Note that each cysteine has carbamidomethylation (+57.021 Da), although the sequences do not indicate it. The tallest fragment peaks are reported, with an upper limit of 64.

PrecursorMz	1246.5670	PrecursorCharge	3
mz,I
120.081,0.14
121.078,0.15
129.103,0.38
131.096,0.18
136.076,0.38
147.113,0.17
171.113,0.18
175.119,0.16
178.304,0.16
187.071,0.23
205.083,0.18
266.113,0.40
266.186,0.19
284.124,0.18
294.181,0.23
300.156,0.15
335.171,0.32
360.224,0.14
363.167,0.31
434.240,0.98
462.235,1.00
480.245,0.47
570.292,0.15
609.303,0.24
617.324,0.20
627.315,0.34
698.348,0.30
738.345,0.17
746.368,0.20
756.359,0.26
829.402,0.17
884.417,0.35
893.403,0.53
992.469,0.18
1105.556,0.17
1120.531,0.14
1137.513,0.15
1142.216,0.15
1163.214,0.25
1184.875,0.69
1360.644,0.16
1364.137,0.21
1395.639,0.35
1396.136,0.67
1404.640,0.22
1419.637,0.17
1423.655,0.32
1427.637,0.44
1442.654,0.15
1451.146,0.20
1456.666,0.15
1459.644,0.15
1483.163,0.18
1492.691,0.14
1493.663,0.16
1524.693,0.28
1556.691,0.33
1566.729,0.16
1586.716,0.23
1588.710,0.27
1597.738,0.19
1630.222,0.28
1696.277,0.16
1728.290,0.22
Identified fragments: {"147.11": "y1 +K", "360.22": "y3 +NV", "617.32": "y5 +QE", "746.37": "y6 +E", "893.40": "y7 +M[Oxidation]", "992.47": "y8 +V", "1105.56": "y9 +L", "1423.66": "y12 +GNM[Oxidation]", "1586.72": "y13 +Y", "1427.64": "y23^2", "187.07": "b2 +EG", "284.12": "b3 +P", "480.25": "b5 +PV", "627.32": "b6 +F", "756.36": "b7 +E", "884.42": "b8 +Q", "129.10": "y1-H2O", "829.40": "y7-CH4SO", "1395.64": "y23-CH4SO^2", "1483.16": "y24-NH3^2", "266.11": "b3-H2O", "363.17": "b4-H2O", "462.24": "b5-H2O", "609.30": "b6-H2O", "738.35": "b7-H2O", "294.18": "internal PPV", "570.29": "internal PPVFE", "698.35": "internal PPVFEQ", "120.08": "imm F", "136.08": "imm Y", "1396.14": "y23-CH4SO^2+i"}
Candidate: EGPPVFEQPEMTYEKLM[Oxidation]EYGNM[Oxidation]LVM[Oxidation]EQENVK
Estimated confidence: weak, 55%
Close rivals: EGPPVFEQPEM[Oxidation]TYEKLMEYGNM[Oxidation]LVM[Oxidation]EQENVK (weak, 45%)
From protein: Ribulose bisphosphate carboxylase/oxygenase activase, chloroplastic (RCA, P10896)
Taxon: Arabidopsis thaliana
Observed mass: 3736.679 Da

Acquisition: Derived from Arabidopsis thaliana. Recorded for this sample: material: aerial parts; treatment: wind 4 m/s for 5 min; genotype: MKK2-TurboID transgenic. Instrument = Orbitrap Fusion Lumos.